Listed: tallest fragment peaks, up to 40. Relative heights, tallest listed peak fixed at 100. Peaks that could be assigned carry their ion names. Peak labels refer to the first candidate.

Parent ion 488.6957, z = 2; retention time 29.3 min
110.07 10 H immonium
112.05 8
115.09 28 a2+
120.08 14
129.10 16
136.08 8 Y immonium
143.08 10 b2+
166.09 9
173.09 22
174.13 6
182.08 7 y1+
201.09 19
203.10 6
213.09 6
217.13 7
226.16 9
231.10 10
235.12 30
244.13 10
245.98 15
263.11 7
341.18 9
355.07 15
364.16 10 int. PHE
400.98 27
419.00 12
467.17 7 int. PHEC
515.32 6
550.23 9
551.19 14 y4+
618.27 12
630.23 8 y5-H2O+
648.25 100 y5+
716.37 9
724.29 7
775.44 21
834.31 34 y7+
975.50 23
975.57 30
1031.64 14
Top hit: AAADPHECY
Chance of being right: 0.99
Monoisotopic mass: 975.3756 Da | Precursor error: +1.2 ppm | Matched intensity: 38% | Species: Homo sapiens | Measured neutral mass: 975.377 Da | Stretches of unproven order: A3-D4, H6-C8

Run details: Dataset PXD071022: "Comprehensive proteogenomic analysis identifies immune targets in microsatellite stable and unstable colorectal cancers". Organism: Homo sapiens. Sample conditions: material: primary tumor tissue (sigmoid colon); clinical group: colon adenocarcinoma; extract: HLA class I peptides (W6/32 immunoprecipitation). The workflow contained no protease digestion step. Instrument for these spectra: Orbitrap Ascend.